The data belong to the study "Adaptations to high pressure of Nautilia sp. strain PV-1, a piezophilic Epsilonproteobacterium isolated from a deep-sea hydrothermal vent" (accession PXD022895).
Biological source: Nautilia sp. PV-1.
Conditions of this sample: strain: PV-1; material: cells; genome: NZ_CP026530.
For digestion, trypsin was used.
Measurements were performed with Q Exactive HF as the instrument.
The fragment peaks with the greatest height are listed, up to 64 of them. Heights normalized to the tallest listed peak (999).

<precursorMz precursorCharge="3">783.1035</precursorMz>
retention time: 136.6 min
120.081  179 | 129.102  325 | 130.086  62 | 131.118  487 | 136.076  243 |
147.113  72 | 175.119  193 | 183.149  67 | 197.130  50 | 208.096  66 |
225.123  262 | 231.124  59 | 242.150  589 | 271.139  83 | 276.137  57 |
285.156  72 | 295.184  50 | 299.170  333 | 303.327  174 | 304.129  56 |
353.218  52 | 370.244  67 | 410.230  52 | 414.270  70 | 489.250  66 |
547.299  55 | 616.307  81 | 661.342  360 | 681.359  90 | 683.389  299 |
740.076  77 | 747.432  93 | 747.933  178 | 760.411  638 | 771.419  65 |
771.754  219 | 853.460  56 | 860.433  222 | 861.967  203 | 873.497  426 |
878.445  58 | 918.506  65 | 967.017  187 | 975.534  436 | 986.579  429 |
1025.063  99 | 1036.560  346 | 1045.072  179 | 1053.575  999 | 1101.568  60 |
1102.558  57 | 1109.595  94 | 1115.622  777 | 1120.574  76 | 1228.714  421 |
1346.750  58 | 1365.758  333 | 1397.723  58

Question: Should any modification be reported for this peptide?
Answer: No, none to report.

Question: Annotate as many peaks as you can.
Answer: 175.119 (y1 +R), 547.299 (y4 +QML), 661.342 (y5 +N), 760.411 (y6 +V), 873.497 (y7 +I), 986.579 (y8 +L), 1115.622 (y9 +E), 1228.714 (y10 +I), 1365.758 (y11 +H), 683.389 (y11 2+), 747.432 (y12 2+ +K), 861.967 (y14 2+ +ND), 918.506 (y15 2+ +I), 975.534 (y16 2+ +N), 1025.063 (y17 2+ +V), 1053.575 (y18 2+ +G), 242.150 (b2 +LQ), 299.170 (b3 +G), 681.359 (b12 2+), 853.460 (y14-NH3 2+), 967.017 (y16-NH3 2+), 225.123 (b2-NH3), 1101.568 (b10-H2O), 1102.558 (b10-NH3), 271.139 (GVN internal), 285.156 (QGV internal)

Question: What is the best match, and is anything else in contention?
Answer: {"LQGVNINDKHIELIVNQMLR": "99%"}

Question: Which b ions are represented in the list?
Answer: b2, b3 and b12.

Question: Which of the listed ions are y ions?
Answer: y1, y4, y5, y6, y7, y8, y9, y10, y11, y12, y14, y15, y16, y17 and y18.